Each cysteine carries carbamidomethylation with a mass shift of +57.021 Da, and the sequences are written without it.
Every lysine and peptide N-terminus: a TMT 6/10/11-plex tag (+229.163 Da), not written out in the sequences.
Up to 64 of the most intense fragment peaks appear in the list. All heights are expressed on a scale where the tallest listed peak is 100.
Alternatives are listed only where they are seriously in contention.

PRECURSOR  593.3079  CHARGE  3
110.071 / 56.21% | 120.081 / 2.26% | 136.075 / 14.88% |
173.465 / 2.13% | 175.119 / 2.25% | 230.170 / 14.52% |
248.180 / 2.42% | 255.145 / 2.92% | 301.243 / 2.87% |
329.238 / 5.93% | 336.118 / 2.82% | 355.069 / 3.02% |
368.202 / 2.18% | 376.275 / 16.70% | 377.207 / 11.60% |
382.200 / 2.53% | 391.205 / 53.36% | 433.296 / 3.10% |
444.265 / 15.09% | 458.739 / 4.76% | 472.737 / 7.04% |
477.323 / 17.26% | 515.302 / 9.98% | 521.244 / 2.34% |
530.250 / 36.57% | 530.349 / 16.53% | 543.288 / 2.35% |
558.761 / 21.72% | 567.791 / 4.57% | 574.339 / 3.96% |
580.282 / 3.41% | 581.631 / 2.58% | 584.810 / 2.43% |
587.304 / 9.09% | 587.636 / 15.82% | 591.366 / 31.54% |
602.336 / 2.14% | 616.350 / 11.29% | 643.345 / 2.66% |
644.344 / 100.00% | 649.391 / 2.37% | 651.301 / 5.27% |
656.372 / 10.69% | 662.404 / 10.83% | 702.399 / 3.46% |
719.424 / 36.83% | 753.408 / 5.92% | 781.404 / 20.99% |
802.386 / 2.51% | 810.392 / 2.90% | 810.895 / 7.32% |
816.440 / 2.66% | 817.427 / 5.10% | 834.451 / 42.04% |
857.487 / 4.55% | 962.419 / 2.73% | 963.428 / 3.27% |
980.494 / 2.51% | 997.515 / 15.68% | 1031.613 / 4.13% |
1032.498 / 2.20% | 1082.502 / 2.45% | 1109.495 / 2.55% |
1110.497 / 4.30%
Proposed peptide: VDAEHYN(deam)GANTK
Estimated probability: 0.99
Modifications: deamidation on N7 | Formula: C71[13C]8H122N18[15N]2O26 | Monoisotopic mass: 1776.9048 Da | Share of listed intensity explained: 83% | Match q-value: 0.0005 | Protein: Putative heat shock protein (CTHT_0055270, G0SBY8) | Measured neutral mass: 1776.902 Da
Assignments: 376.275: y1, 477.323: y2, 591.366: y3, 662.404: y4, 719.424: y5, 834.451: y6, 997.515: y7, 567.791: y8(2+), 329.238: b1, 444.265: b2, 515.302: b3, 644.344: b4, 781.404: b5, 391.205: b5(2+), 472.737: b6(2+), 530.250: b7(2+), 558.761: b8(2+), 651.301: b10(2+), 574.339: y3-NH3, 702.399: y5-NH3, 816.440: y6-H2O, 817.427: y6-NH3, 980.494: y7-NH3, 382.200: b5-H2O(2+), 521.244: b7-H2O(2+), 301.243: a1, 616.350: a4, 753.408: a5, 587.304: prec-H2O(3+), 587.636: prec-NH3(3+), 336.118: internal YN(deam)G, 110.071: imm. H, 136.075: imm. Y, 230.170: whole tag

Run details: Organism of origin: Thermochaetoides thermophila. Recorded for this sample: strain: CGMCC 3.17990; material: mycelium; medium: CCM medium; time: 3 days growth; temperature: 30, 50 and 55 °C mixed in one TMT set; fraction: 4. Peptides were generated by digestion with trypsin. The peptide ions were fragmented by HCD; the mass spectrometer was Q Exactive Plus.